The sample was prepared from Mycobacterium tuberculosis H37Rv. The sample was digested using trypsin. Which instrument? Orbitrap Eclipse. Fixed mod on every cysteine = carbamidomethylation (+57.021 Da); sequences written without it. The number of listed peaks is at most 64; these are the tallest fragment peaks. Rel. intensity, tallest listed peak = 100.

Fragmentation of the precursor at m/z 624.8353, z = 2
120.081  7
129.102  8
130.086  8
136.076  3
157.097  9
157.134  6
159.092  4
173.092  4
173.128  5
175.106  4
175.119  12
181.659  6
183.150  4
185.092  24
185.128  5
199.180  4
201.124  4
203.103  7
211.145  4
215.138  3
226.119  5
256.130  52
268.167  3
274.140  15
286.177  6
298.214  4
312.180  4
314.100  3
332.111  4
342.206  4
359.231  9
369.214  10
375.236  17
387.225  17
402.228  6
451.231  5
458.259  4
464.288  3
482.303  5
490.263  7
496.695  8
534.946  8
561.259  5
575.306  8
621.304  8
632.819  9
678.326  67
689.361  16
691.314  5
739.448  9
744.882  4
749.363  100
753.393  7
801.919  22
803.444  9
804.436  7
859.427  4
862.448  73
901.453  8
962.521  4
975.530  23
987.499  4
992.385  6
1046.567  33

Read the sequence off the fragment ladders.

Since the precursor at m/z 624.8353 has charge 2+, its neutral mass is 1247.656 Da.

y ladder (C-terminus first), start = water + proton (19.018):
y1 175.119: +156.101 = R
y3 375.236: +200.117 = a gap, perhaps L/I + S, or T + V
y4 490.263: +115.027 = D
y5 621.304: +131.041 = M
y6 678.326: +57.022 = G
y7 749.363: +71.037 = A
y8 862.448: +113.085 = L/I
y9 975.530: +113.082 = L/I
y10 1046.567: +71.037 = A
MH+ minus the last y ion: 202.10 = a gap, perhaps A + M, or T + T

b series, read from the N-terminus, beginning at a proton (1.007):
b2 203.103: +202.096 = a gap, perhaps A + M, or T + T
b3 274.140: +71.037 = A
b4 387.225: +113.085 = L/I

These singly charged ions give only part of the sequence: <gap 202.096>ALLAGMD<gap 200.117>R. L stands for leucine or isoleucine, which have the same mass.

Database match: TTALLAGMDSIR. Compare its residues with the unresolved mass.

202.096 = TT (calculated 202.095)
200.117 = SI (calculated 200.116)
The peptide's calculated mass is 1247.654 Da.

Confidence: 0.99
Fragment annotation: y1 = 175.119 | y3 = 375.236 | y4 = 490.263 | y5 = 621.304 | y6 = 678.326 | y7 = 749.363 | y8 = 862.448 | y9 = 975.530 | y10 = 1046.567 | b2 = 203.103 | b3 = 274.140 | b4 = 387.225 | b2-H2O = 185.092 | b3-H2O = 256.130 | b4-H2O = 369.214 | b5-H2O = 482.303 | a2 = 175.106 | a4 = 359.231 | internal AL-CO = 157.134 | internal TA = 173.092 | internal SI-CO = 173.128 | internal AL = 185.128 | internal SI = 201.124 | internal TAL-H2O = 268.167 | internal TAL = 286.177 | internal ALL = 298.214